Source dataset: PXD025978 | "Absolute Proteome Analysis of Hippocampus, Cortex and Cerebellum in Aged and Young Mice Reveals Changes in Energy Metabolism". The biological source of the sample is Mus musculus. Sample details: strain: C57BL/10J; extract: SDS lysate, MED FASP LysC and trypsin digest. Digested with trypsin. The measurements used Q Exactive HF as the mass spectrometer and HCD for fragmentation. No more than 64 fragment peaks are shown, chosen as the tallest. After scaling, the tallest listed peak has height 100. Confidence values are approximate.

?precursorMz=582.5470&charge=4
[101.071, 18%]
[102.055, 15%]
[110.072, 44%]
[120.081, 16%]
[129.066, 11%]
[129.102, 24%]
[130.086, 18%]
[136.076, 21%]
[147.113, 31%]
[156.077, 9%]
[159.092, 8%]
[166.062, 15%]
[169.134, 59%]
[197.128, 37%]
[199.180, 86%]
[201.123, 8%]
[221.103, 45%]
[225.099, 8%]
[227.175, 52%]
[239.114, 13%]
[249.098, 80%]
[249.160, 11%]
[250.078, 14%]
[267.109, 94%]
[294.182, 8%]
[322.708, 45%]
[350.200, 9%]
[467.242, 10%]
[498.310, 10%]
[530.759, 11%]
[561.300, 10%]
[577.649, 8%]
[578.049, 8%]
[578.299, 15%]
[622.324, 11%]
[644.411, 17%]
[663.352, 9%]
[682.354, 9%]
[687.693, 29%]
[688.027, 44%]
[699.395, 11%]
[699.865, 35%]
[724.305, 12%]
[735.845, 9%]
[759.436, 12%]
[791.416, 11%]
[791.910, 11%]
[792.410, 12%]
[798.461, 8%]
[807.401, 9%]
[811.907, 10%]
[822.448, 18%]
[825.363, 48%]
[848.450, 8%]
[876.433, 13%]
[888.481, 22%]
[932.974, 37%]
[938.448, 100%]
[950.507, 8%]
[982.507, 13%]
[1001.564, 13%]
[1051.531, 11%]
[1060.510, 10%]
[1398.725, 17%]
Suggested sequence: EHPVIESHPDNALEDLRLDK
Confidence: 99%
Molecular formula: C100H159N29O35 | Calculated monoisotopic mass: 2326.1553 Da | Precursor error: +1.5 ppm | Cleavages seen: 11 of 19 | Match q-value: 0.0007 | Source protein: NEDD8-activating enzyme E1 regulatory subunit (Nae1, Q8VBW6) | Observed mass: 2326.159 Da
Fragment annotation:
b2 267.109
b2-H2O 249.098
int. PV-CO 169.134
y5 2+ 322.708
Imm-H 110.072
y18 3+ isotope 688.027
int. PV 197.128
y16 2+ 932.974
y12 2+ 699.865
y1 147.113
y18 3+ 687.693
y1-H2O 129.102
y7 888.481
y1-NH3 130.086
y5 644.411
y12 1398.725
p-H2O 4+ isotope 578.299
a1 102.055
y17 2+ 982.507
y15 2+ 876.433
y8 1001.564
a2 239.114
y6 759.436
y16 3+ 622.324
y14 2+ 811.907
int. SH 225.099
p-H2O 4+ 578.049